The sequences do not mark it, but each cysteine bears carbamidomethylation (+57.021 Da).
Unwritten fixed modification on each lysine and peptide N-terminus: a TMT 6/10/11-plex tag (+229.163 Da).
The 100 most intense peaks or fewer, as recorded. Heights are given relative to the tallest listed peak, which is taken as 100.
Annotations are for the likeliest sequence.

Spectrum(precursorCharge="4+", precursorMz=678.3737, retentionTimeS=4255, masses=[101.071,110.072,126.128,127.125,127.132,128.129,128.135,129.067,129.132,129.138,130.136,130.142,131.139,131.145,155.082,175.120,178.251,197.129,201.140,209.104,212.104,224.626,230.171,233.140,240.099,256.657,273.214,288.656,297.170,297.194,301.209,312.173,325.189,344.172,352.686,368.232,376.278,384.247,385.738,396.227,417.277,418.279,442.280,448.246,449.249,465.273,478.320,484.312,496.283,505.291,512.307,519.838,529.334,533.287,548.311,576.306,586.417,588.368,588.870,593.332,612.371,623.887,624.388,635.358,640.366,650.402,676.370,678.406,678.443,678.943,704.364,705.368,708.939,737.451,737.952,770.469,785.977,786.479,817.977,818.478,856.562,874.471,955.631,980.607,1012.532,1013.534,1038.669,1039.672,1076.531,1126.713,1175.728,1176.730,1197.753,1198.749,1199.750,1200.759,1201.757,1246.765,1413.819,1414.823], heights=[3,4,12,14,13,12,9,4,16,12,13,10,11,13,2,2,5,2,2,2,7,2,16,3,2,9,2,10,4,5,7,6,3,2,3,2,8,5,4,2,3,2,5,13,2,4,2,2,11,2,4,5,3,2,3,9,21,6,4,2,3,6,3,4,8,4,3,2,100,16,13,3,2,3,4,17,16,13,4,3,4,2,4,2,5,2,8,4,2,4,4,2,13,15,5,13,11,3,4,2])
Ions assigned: immonium Q (101.071); immonium H (110.072); tag reporter (126.128); tag reporter (127.125); tag reporter (127.132); tag reporter (128.129); tag reporter (128.135); tag reporter (129.132); tag reporter (129.138); tag reporter (130.136); tag reporter (130.142); tag reporter (131.139); tag reporter (131.145); y1 (175.120); tag ion (230.171); a1 (273.214); b1 (301.209); y8³⁺ (368.232); b2-CH4SO (384.247); y4 (442.280); b2 (448.246); b2 M+1 (449.249); y7²⁺ (478.320); b3-CH4SO (512.307); a3 (548.311); b3 (576.306); b4-CH4SO (640.366); a4 (676.370); b4 (704.364); b4 M+1 (705.368); y14-CH4SO²⁺ (785.977); y14-CH4SO²⁺ M+1 (786.479); y14²⁺ (817.977); y14²⁺ M+1 (818.478); y6 (856.562); b6 (874.471); y7 (955.631); b8-CH4SO (1012.532); b8-CH4SO M+1 (1013.534); y8-CH4SO (1038.669); y8-CH4SO M+1 (1039.672); b8 (1076.531); y9-CH4SO (1175.728); y9-CH4SO M+1 (1176.730); y10-CH4SO (1246.765)
Possible peptides: {"AM[Oxidation]QQIGSDPGGIAHM[Oxidation]VGKPIGR": "99%"}
Elemental formula: C110[13C]8H198N32[15N]2O34S2; Theoretical neutral mass: 2709.4460 Da; Precursor error: +7.3 ppm; Matched intensity: 45%; Bond coverage: 11 of 21; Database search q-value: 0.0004; Protein: Dihydropteroate synthase (Dhaf_0151, B8FZD6); Position in protein: 20-41; Taxon: Desulfitobacterium hafniense; Order taken from the database: I5-G6, S7-D8, P9-H14, G17-K18, P19-G21

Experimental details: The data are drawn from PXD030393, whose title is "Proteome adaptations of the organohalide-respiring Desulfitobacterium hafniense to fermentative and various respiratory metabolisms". The sample was prepared from Desulfitobacterium hafniense DCB-2. Digestion was done with trypsin. The peptide ions were fragmented by HCD; the mass spectrometer was Orbitrap Fusion Lumos.